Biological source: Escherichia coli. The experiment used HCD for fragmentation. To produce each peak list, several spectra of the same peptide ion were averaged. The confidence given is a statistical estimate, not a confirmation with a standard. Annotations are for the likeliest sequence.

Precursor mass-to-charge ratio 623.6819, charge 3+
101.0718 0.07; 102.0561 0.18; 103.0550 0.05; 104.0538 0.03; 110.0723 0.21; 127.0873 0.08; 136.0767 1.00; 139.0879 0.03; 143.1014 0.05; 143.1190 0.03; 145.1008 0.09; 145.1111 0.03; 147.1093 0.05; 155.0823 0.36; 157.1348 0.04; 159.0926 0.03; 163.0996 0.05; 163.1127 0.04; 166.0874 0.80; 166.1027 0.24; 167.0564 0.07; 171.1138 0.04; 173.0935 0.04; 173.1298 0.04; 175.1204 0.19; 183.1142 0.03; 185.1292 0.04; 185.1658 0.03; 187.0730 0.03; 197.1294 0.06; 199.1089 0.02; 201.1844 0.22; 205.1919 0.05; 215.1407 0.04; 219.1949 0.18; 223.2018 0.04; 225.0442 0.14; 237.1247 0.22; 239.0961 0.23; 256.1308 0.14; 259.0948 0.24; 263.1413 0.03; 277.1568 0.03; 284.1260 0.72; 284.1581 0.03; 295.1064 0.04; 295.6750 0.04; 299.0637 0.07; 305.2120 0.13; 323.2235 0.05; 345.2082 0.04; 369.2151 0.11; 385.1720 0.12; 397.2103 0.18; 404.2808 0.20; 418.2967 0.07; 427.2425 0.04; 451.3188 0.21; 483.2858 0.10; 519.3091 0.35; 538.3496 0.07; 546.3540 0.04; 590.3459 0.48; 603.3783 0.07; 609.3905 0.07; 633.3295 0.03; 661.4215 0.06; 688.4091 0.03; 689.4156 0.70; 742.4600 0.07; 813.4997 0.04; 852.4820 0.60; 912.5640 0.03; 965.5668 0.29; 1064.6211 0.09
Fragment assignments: 166.0874 (y1 +F), 237.1247 (y2 +A), 633.3295 (y6), 427.2425 (y12^3), 404.2808 (b1 +(+304.21)-V), 519.3091 (b2 +D), 590.3459 (b3 +A), 689.4156 (b4 +V), 852.4820 (b5 +Y), 965.5668 (b6 +I), 1064.6211 (b7 +V), 661.4215 (a4), 127.0873 (internal PG-CO), 143.1190 (internal AV-CO), 145.1008 (internal AT-CO), 155.0823 (internal PG), 157.1348 (internal IA-CO), 171.1138 (internal AV), 173.0935 (internal AT), 185.1292 (internal IA), 187.0730 (internal DA), 199.1089 (internal TP), 256.1308 (internal TPG), 263.1413 (internal VY), 277.1568 (internal YI), 284.1260 (internal PGE), 369.2151 (internal VATP), 385.1720 (internal TPGE), 397.2103 (internal PGEI), 102.0561 (imm. E), 136.0767 (imm. Y), 305.2120 (cleaved tag)
Top candidate: (+304.21)-VDAVYIVATPGEIAF (prob. 0.99)
PTMs: an iTRAQ 8-plex tag on the N-terminus | Elemental formula: C81[13C]7H137N18[15N]O25 | Theoretical neutral mass: 1868.0238 Da | Matched intensity: 67% | Source protein: Penicillin-binding protein activator LpoA (lpoA, P45464) | Organism: Escherichia coli | Order not fixed by the main ion series: A8-T9, P10-I13